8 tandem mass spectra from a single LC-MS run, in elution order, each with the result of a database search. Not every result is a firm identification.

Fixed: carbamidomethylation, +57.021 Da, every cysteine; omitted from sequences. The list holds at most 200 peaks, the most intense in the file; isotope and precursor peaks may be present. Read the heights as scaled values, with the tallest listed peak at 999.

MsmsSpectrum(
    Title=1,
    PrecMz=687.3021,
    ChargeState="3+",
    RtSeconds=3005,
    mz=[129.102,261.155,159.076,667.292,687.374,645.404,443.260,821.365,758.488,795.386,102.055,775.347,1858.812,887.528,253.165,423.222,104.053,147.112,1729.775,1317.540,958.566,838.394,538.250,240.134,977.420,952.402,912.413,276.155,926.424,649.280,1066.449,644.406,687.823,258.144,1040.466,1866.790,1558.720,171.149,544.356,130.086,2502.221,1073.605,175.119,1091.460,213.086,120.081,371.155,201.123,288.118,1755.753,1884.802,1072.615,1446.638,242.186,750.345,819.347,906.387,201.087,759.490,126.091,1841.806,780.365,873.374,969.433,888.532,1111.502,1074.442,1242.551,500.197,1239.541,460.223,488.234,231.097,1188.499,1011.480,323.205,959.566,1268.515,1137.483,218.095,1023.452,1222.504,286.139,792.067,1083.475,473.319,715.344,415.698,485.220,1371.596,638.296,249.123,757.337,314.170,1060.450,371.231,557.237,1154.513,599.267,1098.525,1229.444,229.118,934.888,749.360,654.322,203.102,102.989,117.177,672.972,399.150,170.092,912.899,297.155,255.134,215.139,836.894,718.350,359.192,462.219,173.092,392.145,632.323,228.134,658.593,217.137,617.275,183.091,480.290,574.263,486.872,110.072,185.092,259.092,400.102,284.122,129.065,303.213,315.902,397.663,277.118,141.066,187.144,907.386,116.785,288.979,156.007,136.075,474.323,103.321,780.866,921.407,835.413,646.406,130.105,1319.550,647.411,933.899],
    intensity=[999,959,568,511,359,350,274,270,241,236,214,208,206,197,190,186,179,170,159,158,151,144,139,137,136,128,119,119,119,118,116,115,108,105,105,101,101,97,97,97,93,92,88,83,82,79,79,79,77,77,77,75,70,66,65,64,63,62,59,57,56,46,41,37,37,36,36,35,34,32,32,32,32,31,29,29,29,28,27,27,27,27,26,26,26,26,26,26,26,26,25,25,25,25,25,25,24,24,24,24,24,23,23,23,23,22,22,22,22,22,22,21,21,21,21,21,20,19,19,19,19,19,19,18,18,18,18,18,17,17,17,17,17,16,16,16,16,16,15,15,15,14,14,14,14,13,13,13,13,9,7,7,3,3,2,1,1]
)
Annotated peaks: y1 = 147.11, y2 = 276.16, y3 = 423.22, y4 = 538.25, y5 = 667.29, y6 = 838.39, y7 = 969.43, y7^2 = 485.22, y8 = 1083.48, y9 = 1154.51, b2 = 159.08, b3 = 288.12, b7 = 775.35, b8 = 906.39, b9 = 977.42, b10 = 1091.46, b11 = 1222.50, b14^2 = 819.35, y1-18 = 129.10, y1-17 = 130.09, y2-18 = 258.14, y5-18 = 649.28, y6-17 = 821.37, y7-17 = 952.40, y8-17 = 1066.45, y9-17 = 1137.48, y14-17 = 1755.75, y15-17 = 1884.80, b2-18 = 141.07, b4-18 = 371.16, b5-18 = 500.20, b7-18 = 757.34, b10-17 = 1074.44, int(TEK) = 359.19, int(EDF) = 392.15, int(KEMA) = 460.22, int(ETEK) = 488.23, immonium E = 102.06, immonium M = 104.05, immonium F = 120.08, y1-18 13C = 130.11, b8 13C = 907.39
Ranked matches:
#1 SAETEKEMANMK[Carbamyl]EDFEK [0.90]

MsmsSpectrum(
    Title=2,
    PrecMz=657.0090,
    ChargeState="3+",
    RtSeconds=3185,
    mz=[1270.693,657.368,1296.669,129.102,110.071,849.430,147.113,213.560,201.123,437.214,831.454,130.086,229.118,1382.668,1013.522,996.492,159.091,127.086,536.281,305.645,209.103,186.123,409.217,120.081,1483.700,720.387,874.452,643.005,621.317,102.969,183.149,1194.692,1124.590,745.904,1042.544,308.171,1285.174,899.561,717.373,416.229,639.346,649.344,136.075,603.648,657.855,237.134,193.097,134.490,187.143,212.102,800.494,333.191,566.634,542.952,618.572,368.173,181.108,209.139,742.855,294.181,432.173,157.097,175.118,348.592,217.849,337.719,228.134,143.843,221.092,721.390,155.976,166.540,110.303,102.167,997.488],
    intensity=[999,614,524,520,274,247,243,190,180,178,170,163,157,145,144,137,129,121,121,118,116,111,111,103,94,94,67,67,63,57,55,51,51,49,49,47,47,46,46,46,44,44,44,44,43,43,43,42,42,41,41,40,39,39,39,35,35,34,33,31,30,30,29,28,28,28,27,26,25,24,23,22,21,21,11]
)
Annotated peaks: y1 = 147.11, y2 = 333.19, y4 = 621.32, y6 = 831.45, y6^2 = 416.23, y8 = 1042.54, b2 = 229.12, b4 = 437.21, b5 = 536.28, y1-18 = 129.10, y1-17 = 130.09, y5-17 = 717.37, a2 = 201.12, a4 = 409.22, int(AHV) = 308.17, immonium H = 110.07, immonium Y = 136.08, immonium W = 159.09
Ranked matches:
#1 VEAHVYGK[Acetyl]PNPICKWK selected as M+1 [0.99]

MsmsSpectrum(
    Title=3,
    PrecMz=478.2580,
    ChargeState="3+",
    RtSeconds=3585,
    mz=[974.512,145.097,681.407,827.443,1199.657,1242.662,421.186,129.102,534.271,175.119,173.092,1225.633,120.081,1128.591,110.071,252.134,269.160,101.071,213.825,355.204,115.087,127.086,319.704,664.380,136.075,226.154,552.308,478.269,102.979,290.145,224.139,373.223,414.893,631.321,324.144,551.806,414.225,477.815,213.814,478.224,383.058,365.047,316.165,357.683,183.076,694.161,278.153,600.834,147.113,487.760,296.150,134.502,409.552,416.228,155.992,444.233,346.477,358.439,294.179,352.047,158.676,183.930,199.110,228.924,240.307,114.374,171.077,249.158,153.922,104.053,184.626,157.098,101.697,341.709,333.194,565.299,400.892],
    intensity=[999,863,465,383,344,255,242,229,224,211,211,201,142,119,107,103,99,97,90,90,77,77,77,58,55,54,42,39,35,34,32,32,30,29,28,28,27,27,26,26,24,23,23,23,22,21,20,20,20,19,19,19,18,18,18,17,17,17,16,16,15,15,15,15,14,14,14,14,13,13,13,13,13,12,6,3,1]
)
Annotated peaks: y1 = 175.12, y2 = 290.15, y3 = 421.19, y4 = 534.27, y5 = 631.32, y5^2 = 316.17, b2 = 173.09, y6-18^2 = 357.68, y7-18 = 827.44, y7-18^2 = 414.23, y8-18 = 974.51, y8-18^2 = 487.76, y10-17 = 1242.66, b3-18 = 252.13, a2 = 145.10, int(TP) = 199.11, immonium M = 104.05, immonium F = 120.08
Ranked matches:
#1 TAPK[Acetyl]FLTPLMDR selected as M+1 [0.98]

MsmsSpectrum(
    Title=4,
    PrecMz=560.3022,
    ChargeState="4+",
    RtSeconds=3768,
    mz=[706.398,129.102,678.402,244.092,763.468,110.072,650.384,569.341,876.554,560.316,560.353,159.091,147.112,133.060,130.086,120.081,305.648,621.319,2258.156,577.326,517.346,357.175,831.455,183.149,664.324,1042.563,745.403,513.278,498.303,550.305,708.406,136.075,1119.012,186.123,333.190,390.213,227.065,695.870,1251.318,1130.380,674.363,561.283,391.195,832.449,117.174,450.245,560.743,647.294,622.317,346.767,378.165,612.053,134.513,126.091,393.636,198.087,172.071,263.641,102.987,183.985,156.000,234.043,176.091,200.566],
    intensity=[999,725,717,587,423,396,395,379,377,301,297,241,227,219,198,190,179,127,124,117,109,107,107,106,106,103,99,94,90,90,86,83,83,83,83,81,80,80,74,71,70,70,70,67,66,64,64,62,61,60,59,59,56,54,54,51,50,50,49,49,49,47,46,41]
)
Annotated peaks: y1 = 147.11, y2 = 333.19, y4 = 621.32, y6 = 831.46, y8 = 1042.56, b4 = 498.30, b5 = 569.34, b6 = 706.40, b9^2 = 513.28, y1-18 = 129.10, y1-17 = 130.09, a6 = 678.40, int(YGK[Acetyl]) = 391.20, immonium H = 110.07, immonium K(ac)-17 = 126.09, immonium Y = 136.08, immonium W = 159.09, y4 13C = 622.32
Ranked matches:
#1 LRVEAHVYGK[Acetyl]PNPICKWK selected as M+1 [0.95]

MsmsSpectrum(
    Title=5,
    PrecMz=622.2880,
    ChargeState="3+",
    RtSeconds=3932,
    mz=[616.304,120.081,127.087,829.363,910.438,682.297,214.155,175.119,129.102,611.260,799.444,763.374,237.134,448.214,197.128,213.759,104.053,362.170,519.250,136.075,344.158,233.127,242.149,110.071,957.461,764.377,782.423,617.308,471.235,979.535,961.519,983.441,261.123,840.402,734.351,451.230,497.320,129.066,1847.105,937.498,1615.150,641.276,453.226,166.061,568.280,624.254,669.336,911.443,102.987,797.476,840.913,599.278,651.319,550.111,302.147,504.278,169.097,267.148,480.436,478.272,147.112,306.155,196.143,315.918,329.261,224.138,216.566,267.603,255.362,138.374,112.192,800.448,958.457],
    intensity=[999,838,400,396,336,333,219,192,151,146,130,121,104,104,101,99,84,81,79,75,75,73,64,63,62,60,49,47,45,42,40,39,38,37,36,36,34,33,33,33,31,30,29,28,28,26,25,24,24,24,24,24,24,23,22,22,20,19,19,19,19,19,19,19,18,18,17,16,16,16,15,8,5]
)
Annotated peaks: y1 = 175.12, y3 = 451.23, y4 = 611.26, y5 = 682.30, y6 = 829.36, b2 = 242.15, b6 = 734.35, b2-18 = 224.14, a2 = 214.16, int(PYT-18) = 344.16, int(PYT) = 362.17, int(PYTMM) = 624.25, immonium M = 104.05, immonium F = 120.08, immonium Y = 136.08
Ranked matches:
#1 QIPYTMMK[Acetyl]FACFER selected as M+1 [0.99]

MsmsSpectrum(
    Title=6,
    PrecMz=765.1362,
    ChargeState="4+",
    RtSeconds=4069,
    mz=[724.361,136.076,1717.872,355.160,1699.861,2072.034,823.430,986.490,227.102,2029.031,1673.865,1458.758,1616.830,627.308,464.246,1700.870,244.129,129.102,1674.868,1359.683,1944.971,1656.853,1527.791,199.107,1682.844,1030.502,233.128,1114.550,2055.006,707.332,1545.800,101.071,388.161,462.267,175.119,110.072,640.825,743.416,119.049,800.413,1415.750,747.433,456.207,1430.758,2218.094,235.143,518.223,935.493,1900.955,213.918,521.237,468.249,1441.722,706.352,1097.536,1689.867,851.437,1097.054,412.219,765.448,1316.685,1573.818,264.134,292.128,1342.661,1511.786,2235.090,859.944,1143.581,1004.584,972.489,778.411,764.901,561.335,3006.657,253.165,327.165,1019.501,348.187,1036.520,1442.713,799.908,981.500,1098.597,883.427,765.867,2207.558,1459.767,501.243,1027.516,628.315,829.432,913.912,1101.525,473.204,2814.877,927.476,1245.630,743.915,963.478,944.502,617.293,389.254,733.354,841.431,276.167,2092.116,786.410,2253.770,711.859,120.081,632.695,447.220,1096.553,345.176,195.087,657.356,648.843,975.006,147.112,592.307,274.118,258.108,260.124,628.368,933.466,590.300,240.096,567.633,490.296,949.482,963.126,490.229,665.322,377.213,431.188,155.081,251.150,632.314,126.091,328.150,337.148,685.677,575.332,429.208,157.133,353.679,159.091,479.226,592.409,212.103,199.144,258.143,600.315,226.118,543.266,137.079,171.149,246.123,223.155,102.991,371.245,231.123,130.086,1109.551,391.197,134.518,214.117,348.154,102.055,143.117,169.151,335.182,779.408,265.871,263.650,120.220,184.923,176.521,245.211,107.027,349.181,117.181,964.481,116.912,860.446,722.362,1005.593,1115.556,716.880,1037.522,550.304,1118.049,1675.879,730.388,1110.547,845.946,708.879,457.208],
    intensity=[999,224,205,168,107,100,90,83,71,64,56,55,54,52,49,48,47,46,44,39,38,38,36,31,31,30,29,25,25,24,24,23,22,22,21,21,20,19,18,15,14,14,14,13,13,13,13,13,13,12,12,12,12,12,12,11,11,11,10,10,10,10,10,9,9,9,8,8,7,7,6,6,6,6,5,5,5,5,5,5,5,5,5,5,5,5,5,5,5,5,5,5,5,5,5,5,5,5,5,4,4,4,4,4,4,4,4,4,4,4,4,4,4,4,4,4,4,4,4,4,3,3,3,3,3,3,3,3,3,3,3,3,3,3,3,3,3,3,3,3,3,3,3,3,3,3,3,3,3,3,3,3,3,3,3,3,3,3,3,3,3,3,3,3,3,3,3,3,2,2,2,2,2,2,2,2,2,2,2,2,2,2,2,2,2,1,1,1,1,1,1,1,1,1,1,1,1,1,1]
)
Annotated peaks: y1 = 175.12, y3 = 377.21, y4 = 464.25, y5 = 627.31, y6 = 724.36, y7 = 823.43, y7^2 = 412.22, y8 = 986.49, y9 = 1114.55, b2 = 276.17, b3 = 389.25, b4 = 575.33, b7 = 927.48, b10 = 1359.68, b11 = 1458.76, b12 = 1545.80, b13 = 1616.83, b14 = 1717.87, b16^2 = 972.49, b17 = 2072.03, b17^2 = 1036.52, b18 = 2235.09, b18^2 = 1118.05, y4-17 = 447.22, y6-18 = 706.35, y6-17 = 707.33, y6-18^2 = 353.68, y9-17 = 1097.54, b3-18 = 371.25, b10-17 = 1342.66, b11-17 = 1441.72, b12-18 = 1527.79, b13-18^2 = 799.91, b13-17^2 = 800.41, b14-18 = 1699.86, b16-18^2 = 963.48, b17-17 = 2055.01, b17-18^2 = 1027.52, a11 = 1430.76, int(TP) = 199.11, int(NV) = 214.12, int(PE) = 227.10, int(EQ-18) = 240.10, int(EQ) = 258.11, int(VSA) = 258.14, int(SAT) = 260.12, int(QY-28) = 264.13, int(QY) = 292.13, int(TPE) = 328.15, int(PEQ-18) = 337.15, int(PYS) = 348.15, int(PEQ) = 355.16, int(QYV) = 391.20, int(TPEQ) = 456.21, int(PEQY) = 518.22, int(PEQYV) = 617.29, immonium Q = 101.07, immonium E = 102.06, immonium H = 110.07, immonium F = 120.08, immonium Y = 136.08, immonium W = 159.09, immonium Y 13C = 137.08, int(TPEQ) 13C = 457.21, y5 13C = 628.32, y9 13C = 1115.56, b11-17 13C = 1442.71, b11 13C = 1459.77, b14-18 13C = 1700.87
Ranked matches:
#1 KFIWTNHK[Carbamyl]FNVSATPEQYVPYSTTR [0.80]

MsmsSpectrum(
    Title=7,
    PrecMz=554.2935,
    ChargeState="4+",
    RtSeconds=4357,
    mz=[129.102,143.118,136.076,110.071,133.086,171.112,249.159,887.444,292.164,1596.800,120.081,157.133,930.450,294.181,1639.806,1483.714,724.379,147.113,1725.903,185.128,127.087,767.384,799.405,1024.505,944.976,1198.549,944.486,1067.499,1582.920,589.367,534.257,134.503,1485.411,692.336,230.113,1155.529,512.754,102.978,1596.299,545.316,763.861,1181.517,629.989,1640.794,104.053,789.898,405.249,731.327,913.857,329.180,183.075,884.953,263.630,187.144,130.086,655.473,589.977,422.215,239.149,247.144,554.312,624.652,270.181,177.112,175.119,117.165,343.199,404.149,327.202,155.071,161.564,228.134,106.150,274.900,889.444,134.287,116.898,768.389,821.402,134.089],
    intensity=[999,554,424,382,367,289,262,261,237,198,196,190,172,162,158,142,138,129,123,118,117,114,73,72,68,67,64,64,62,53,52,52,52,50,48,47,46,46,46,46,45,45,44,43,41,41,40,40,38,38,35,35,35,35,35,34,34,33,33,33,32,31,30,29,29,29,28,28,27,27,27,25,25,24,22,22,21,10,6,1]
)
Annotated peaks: no assignments
Ranked matches: not identified

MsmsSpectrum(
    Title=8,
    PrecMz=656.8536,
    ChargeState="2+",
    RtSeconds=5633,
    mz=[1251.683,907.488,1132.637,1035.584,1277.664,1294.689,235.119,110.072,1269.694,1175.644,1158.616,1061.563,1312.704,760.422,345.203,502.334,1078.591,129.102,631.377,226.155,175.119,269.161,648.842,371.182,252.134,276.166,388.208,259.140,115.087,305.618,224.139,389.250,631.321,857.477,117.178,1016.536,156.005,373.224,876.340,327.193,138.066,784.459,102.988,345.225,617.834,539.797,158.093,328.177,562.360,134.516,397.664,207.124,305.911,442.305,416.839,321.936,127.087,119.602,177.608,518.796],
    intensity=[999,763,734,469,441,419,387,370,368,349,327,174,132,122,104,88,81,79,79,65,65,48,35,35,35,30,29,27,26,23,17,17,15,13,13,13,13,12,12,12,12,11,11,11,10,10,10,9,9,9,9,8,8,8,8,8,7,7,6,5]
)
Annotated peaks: y1 = 175.12, y2 = 276.17, y3 = 389.25, y4 = 502.33, y5 = 631.38, y6 = 760.42, y7 = 907.49, b2 = 235.12, y1-17 = 158.09, y2-17 = 259.14, a2 = 207.12, immonium H = 110.07
Ranked matches:
#1 HPK[Acetyl]FEEILTR selected as M+1 [0.98]

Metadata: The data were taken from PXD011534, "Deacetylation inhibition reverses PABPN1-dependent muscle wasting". This sample is of Mus musculus origin. Peptides were generated by digestion with trypsin. Instrument for these spectra: Q Exactive.